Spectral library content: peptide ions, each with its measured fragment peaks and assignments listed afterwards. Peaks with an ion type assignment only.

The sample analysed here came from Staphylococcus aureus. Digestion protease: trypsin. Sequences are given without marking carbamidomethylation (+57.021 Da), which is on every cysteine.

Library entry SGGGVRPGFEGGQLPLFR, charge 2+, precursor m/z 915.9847
175.119,5690 [y1]
211.144,762 [internal-LP]
259.103,1065 [b4]
305.161,1561 [y2-NH3]
322.186,639 [y2]
330.177,1497 [a5]
358.172,944 [b5]
358.211,591 [internal-PLF]
497.248,1399 [b6-NH3]
514.273,4293 [b6]
515.297,4922 [y4-NH3]
532.325,3051 [y4]
593.782,869 [b13²⁺]
628.378,530 [y5-NH3]
650.326,894 [b14²⁺]
659.352,1001 [y12²⁺]
698.848,632 [b15²⁺]
728.892,1127 [y13-NH3²⁺]
755.400,529 [b16²⁺]
815.424,708 [b9]
828.940,531 [b17²⁺]
843.950,523 [y16²⁺]
887.514,4380 [y8]
906.981,2440 [p-H2O²⁺]
907.477,5505 [p-NH3²⁺]
944.460,3899 [b10]
1001.465,1405 [b11]
1016.540,1005 [y9]
1186.554,1746 [b13]
1271.655,2617 [a14]
1299.646,6150 [b14]
1317.695,10000 [y12]
1456.758,671 [y13-NH3]
1509.784,1327 [b16]
1628.845,700 [a17]
1629.868,1223 [y15]
1656.848,2028 [b17]
1657.841,2406 [b17 isotope]
Posterior probability: 99%